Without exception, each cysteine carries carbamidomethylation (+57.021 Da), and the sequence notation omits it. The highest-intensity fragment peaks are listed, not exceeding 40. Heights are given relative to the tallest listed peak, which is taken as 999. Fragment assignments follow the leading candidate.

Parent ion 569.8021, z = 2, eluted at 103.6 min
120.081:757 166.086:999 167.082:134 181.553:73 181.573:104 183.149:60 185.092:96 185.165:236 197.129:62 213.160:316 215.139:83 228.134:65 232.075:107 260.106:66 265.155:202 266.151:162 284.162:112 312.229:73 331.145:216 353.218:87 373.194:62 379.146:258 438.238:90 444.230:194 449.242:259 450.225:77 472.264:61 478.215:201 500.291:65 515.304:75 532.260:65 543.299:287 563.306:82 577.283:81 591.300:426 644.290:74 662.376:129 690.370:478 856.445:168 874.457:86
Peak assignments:
| m/z | ion |
|---|---|
| 166.086 | y1 |
| 265.155 | y2 |
| 449.242 | y4 |
| 213.160 | b2 |
| 312.229 | b3 |
| 472.264 | b4 |
| 543.299 | b5 |
| 690.370 | b6 |
| 874.457 | b8 |
| 856.445 | b8-H2O |
| 185.165 | a2 |
| 515.304 | a5 |
| 662.376 | a6 |
| 167.082 | internal PS-H2O |
| 185.092 | internal PS |
| 232.075 | internal CA |
| 260.106 | internal VC |
| 266.151 | internal PSV-H2O |
| 284.162 | internal PSV |
| 331.145 | internal VCA |
| 373.194 | internal LVC |
| 379.146 | internal CAF |
| 444.230 | internal LVCA |
| 478.215 | internal VCAF |
| 120.081 | immonium F |
Top candidate: VLVCAFPSVF
Assignment confidence: confident
Mods: only the fixed ones
Calculated monoisotopic mass: 1137.5893 Da
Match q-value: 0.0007
Observed mass: 1137.590 Da

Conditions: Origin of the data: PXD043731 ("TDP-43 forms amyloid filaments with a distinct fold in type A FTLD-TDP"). Material from Homo sapiens was analysed. The protein sample was treated with chymotrypsin for digestion. Spectra from Orbitrap Eclipse, fragmentation method HCD.